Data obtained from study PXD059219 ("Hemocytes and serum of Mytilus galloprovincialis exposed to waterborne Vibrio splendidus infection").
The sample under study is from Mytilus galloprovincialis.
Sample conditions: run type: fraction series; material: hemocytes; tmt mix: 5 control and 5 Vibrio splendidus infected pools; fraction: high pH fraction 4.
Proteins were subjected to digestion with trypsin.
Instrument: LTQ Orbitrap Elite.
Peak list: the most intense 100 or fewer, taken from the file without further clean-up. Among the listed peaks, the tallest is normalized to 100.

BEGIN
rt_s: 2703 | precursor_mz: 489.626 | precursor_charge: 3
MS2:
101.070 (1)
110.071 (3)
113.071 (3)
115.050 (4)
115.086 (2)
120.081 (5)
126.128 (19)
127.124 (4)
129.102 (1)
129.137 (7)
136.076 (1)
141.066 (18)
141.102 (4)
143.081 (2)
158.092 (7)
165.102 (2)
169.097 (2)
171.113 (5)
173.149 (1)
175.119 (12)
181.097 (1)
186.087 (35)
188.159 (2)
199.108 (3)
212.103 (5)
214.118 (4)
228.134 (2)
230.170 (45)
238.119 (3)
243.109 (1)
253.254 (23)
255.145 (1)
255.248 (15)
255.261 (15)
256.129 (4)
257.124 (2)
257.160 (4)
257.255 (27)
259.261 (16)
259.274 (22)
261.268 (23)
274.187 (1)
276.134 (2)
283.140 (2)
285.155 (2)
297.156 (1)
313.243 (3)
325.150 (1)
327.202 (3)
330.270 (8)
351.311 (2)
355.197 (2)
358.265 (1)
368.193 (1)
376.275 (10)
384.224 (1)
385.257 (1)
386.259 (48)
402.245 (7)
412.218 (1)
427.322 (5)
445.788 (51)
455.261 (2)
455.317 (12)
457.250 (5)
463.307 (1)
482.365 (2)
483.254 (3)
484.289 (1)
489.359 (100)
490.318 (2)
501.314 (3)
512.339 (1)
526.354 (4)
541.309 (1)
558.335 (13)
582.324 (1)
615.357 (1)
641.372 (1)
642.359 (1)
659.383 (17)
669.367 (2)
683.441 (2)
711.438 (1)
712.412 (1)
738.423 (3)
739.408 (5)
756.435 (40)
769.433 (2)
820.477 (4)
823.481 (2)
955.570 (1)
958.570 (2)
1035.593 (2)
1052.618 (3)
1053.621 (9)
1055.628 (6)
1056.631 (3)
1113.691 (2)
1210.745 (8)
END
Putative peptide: GGAAPK[TMT6plex]PTGVGAVR
Certainty: 99%
Could also be: none
Molecular formula: C61[13C]4H112N19[15N]O18
Calculated mass: 1465.8568 Da
Share of listed intensity explained: 35%
Backbone bonds with an ion: 11 of 13
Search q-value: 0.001
From protein: LIM domain-binding protein 3 (MGAL_10B062920, A0A8B6DNG4)
Protein positions: 272-285
Taxon: Mytilus galloprovincialis
Order taken from the database: G11-A12
Identified fragments: 230.170 -> cleaved tag; 756.435 -> y8+; 186.087 -> b3+; 126.128 -> tag reporter; 659.383 -> y7+; 558.335 -> y6+; 175.119 -> y1+; 1210.745 -> y10+; 158.092 -> a3+; 129.137 -> tag reporter; 402.245 -> y4+; 739.408 -> y8-NH3+; 256.129 -> internal PTG; 115.050 -> b2+; 127.124 -> tag reporter; 526.354 -> internal APK[TMT6plex]; 257.160 -> y2-NH3+; 214.118 -> internal GVG; 483.254 -> internal PTGVGA; 327.202 -> internal VGAV; 501.314 -> y5+; 238.119 -> internal PTG-H2O; 738.423 -> y8-H2O+; 1113.691 -> y9+; 285.155 -> internal GVGA; 257.124 -> b4+; 228.134 -> internal VGA; 355.197 -> internal PTGV; 683.441 -> a6+; 484.289 -> y5-NH3+; 297.156 -> internal GAAP; 642.359 -> y7-NH3+; 541.309 -> y6-NH3+; 641.372 -> y7-H2O+; 412.218 -> internal PTGVG; 274.187 -> y2+; 711.438 -> b6+